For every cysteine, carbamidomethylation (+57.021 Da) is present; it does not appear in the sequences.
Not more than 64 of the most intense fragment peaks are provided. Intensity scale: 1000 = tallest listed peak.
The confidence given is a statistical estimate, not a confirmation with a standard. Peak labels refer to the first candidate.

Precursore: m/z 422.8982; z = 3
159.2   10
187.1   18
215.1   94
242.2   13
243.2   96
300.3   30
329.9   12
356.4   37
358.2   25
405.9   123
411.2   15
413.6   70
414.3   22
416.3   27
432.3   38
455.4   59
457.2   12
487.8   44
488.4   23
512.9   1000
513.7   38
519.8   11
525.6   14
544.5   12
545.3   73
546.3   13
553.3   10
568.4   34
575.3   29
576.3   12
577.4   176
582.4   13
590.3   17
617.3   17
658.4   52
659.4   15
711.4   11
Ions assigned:
y10++: 512.9
y11++: 577.4
y8++: 405.9
b2: 243.2
a2: 215.1
y7++: 356.4
y11-H2O++: 568.4
b3: 358.2
Sequences that fit: {"LEDVVSAGHLAR": 0.99}
Mods: none
Elemental formula: C54H91N17O18
Theoretical neutral mass: 1265.6728 Da
Precursor mass error: -0.0 ppm
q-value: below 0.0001
Observed mass: 1265.673 Da

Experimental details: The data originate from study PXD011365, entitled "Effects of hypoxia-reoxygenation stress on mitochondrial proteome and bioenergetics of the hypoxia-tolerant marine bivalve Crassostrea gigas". The sample analysed here came from Magallana gigas. Experimental condition: material: gill mitochondria; extract: phosphoprotein-enriched mitochondrial proteins. enzyme=trypsin. MS2 resolution: low (0.5 m/z tolerance).